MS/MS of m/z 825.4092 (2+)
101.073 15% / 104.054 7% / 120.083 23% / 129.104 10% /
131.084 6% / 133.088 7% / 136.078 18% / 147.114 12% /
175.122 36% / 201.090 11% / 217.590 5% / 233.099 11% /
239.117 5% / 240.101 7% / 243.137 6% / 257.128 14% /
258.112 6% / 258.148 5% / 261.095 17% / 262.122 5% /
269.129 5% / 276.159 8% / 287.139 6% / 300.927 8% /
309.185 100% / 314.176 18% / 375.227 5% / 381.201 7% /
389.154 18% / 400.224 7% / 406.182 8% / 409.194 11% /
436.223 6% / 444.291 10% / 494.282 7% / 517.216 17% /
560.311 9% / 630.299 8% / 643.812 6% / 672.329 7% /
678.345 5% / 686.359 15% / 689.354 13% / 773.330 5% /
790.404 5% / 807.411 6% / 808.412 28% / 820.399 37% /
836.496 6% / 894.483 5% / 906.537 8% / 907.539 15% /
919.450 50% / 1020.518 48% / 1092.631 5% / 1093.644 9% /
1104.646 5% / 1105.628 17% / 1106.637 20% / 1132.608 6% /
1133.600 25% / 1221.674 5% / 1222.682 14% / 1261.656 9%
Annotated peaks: 147.11 (y(1)) | 276.16 (y(2)) | 375.23 (y(3)) | 560.31 (y(5)) | 689.35 (y(6)) | 820.40 (y(7)) | 1020.52 (y(9)) | 1133.60 (y(10)) | 1261.66 (y(11)) | 261.10 (b(2)) | 389.15 (b(3)) | 517.22 (b(4)) | 630.30 (b(5)) | 129.10 (y(1)-18) | 258.15 (y(2)-18) | 672.33 (y(6)-17) | 686.36 (y(12)-18^2+) | 233.10 (a(2)) | 101.07 (Imm-Q) | 104.05 (Imm-M)
Best candidate: MEQQLTVMENAVEK
Reliability: 99%
Theoretical neutral mass: 1648.7800 Da | Mass error: +14.4 ppm | Explained intensity: 35% | Bond coverage: 10 of 13 | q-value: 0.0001 | From protein: L-serine dehydratase (sdaAA, A0A2R8A0M1) | Protein positions: 41-54 | Species: Carnobacterium divergens

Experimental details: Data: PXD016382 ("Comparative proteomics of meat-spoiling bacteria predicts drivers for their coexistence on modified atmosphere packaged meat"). Sample conditions: material: bacterial cells; medium: meat simulation medium; time: exponential growth phase. Digested with trypsin. For these measurements the instrument was Q Exactive HF-X and fragmentation was done by HCD.